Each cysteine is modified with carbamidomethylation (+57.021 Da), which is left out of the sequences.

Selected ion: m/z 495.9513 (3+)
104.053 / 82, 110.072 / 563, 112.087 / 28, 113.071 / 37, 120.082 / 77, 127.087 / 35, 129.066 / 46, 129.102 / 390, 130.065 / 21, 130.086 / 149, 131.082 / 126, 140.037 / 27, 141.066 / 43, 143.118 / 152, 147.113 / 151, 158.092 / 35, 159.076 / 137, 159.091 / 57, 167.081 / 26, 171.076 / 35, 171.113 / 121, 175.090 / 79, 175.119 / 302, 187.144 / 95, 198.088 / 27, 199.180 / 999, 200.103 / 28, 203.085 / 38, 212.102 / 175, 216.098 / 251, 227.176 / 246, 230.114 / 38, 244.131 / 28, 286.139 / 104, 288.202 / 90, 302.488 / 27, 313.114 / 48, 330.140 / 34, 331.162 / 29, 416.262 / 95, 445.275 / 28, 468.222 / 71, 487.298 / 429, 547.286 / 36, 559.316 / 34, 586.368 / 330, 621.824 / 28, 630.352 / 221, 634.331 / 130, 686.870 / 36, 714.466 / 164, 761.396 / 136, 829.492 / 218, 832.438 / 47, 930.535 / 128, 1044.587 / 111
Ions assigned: 199.180 -> a2+ | 487.298 -> y4+ | 586.368 -> y5+ | 175.119 -> y1+ | 216.098 -> internal-TN | 227.176 -> b2+ | 829.492 -> y7+ | 714.466 -> y6+ | 143.118 -> internal-VA-CO | 930.535 -> y8+ | 171.113 -> internal-VA | 1044.587 -> y9+ | 416.262 -> y3+ | 288.202 -> y2+ | 686.870 -> y12++ | 158.092 -> y1-NH3+ | 330.140 -> internal-TNN | 200.103 -> internal-AQ | 112.087 -> immonium R-NH3 | 244.131 -> internal-DK | 621.824 -> y11-NH3++ | 198.088 -> internal-TN-H2O
Possible sequences:
1. LLTNNTDKVAQLR	firm
Modifications: none; Theoretical neutral mass: 1484.8311 Da; Precursor error: +0.7 ppm; Explained intensity: 54%; Cleavages seen: 11 of 12; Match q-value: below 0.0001; Neutral mass: 1484.832 Da

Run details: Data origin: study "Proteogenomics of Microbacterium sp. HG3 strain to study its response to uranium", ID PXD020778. Origin (species): Microbacterium sp. Protein cleavage by trypsin. The data come from Q Exactive HF.